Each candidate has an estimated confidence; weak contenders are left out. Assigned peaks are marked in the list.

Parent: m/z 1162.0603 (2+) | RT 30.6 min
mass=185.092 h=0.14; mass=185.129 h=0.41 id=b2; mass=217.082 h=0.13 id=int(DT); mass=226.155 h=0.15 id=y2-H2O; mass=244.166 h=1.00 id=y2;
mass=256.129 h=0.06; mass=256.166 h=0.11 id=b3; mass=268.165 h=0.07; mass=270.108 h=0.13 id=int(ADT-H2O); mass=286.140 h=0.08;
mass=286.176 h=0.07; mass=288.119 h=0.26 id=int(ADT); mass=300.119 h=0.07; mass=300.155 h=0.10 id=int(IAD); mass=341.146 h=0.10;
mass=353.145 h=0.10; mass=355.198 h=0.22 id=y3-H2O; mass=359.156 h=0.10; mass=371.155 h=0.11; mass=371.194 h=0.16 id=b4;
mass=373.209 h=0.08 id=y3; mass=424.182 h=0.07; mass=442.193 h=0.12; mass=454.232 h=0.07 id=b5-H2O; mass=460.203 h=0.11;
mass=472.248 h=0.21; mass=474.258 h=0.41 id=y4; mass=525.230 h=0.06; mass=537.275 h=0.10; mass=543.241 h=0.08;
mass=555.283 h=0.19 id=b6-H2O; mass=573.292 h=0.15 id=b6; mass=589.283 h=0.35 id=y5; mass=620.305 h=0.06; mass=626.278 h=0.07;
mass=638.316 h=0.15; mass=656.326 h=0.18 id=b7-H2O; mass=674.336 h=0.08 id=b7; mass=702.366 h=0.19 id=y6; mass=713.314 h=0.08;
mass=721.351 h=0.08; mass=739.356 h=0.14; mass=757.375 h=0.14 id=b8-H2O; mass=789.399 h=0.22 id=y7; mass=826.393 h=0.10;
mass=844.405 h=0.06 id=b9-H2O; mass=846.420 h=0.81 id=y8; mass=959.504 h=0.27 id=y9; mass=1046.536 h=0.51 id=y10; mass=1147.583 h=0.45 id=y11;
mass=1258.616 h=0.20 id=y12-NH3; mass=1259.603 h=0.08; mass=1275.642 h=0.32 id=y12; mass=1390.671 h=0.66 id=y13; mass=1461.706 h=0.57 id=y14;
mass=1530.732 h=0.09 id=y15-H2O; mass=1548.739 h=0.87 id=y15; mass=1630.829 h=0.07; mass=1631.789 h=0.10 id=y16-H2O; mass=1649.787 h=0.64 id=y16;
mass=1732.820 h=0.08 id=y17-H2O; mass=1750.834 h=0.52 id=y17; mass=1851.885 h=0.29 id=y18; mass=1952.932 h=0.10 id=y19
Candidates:
* AIADTTTTSADQTSLGSLDTEPK (0.99)
Calculated monoisotopic mass: 2322.1074 Da
Bond coverage: 20 of 22
Measured neutral mass: 2322.106 Da
Residues the ladder does not order: A1-I2, P22-K23

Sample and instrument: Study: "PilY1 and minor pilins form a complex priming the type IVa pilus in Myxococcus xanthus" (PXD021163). Organism of origin: Myxococcus xanthus DK 1622. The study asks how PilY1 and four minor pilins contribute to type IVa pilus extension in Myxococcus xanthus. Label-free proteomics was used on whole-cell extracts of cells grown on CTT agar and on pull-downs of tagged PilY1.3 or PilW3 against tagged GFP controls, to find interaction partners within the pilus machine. Sample details: strain: DK1622 derivative. The digesting enzyme was trypsin. Analysis was carried out on Q Exactive.